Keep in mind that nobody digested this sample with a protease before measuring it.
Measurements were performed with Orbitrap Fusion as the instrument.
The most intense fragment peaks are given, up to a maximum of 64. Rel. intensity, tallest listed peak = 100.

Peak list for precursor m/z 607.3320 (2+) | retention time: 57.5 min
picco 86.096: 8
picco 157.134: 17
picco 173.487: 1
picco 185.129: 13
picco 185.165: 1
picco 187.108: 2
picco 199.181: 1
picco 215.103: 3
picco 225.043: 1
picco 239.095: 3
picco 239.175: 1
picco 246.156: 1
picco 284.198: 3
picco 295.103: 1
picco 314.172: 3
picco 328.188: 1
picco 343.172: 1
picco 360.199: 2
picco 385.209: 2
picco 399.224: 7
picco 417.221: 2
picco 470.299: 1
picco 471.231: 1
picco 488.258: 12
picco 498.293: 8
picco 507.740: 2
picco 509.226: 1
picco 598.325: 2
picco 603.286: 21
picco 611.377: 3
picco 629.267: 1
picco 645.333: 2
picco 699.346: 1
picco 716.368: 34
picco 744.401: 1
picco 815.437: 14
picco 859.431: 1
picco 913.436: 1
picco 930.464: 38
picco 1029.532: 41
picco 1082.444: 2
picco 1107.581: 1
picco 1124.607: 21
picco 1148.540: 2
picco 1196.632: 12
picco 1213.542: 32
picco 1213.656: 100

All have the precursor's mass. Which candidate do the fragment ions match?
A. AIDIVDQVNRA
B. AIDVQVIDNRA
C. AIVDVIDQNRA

C

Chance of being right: 99%
Peaks accounted for:
* 1213.656 = precursor
* 1029.532 = y9
* 930.464 = y8
* 716.368 = y6
* 603.286 = y5
* 1124.607 = b10
* 157.134 = a2
* 815.437 = y7
* 185.129 = b2
* 488.258 = y4
* 498.293 = b5
* 86.096 = immonium L/I
* 399.224 = b4
* 611.377 = b6
* 284.198 = b3
* 215.103 = internal-VD
* 314.172 = internal-VDV
* 360.199 = y3
* 187.108 = internal-VD-CO
* 598.325 = precursor-H2O++
* 470.299 = a5
* 328.188 = internal-IVD
* 343.172 = y3-NH3
* 246.156 = y2
* 471.231 = y4-NH3
* 913.436 = y8-NH3
* 699.346 = y6-NH3
* 1107.581 = b10-NH3